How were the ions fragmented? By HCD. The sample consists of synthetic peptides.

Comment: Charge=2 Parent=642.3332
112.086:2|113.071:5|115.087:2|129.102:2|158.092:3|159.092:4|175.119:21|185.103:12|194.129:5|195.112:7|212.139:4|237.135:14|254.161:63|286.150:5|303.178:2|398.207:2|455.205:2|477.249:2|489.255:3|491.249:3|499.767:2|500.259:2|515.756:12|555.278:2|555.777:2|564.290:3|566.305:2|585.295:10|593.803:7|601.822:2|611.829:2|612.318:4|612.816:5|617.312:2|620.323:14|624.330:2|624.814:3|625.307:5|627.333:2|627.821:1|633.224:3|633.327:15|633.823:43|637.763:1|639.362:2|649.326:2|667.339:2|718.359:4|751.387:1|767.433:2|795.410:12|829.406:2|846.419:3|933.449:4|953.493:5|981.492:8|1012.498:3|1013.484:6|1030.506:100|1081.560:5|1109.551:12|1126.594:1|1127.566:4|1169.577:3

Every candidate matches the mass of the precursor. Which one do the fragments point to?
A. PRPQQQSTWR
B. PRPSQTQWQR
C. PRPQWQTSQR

(B)
The b and y ion matches total 8 for A, 18 for B and 11 for C.

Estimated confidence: 99%
Ion assignments:
Imm-R-NH3	112.09
y1-NH3	158.09
Imm-W	159.09
y1	175.12
b2-NH3	237.14
b2	254.16
y2-NH3	286.15
y2	303.18
b7++	398.21
y3	489.26
b8++	491.25
y8++	515.76
b9++	555.28
b9++ iso1	555.78
b5	566.31
y9-NH3++	585.30
y9++	593.80
y4	617.31
p-H2O++	633.33
p-NH3++	633.82
y5	718.36
b7	795.41
y6-NH3	829.41
y6	846.42
y7	933.45
a8	953.49
b8	981.49
y8-H2O	1012.50
y8-NH3	1013.48
y8	1030.51
b9	1109.55
y9-NH3	1169.58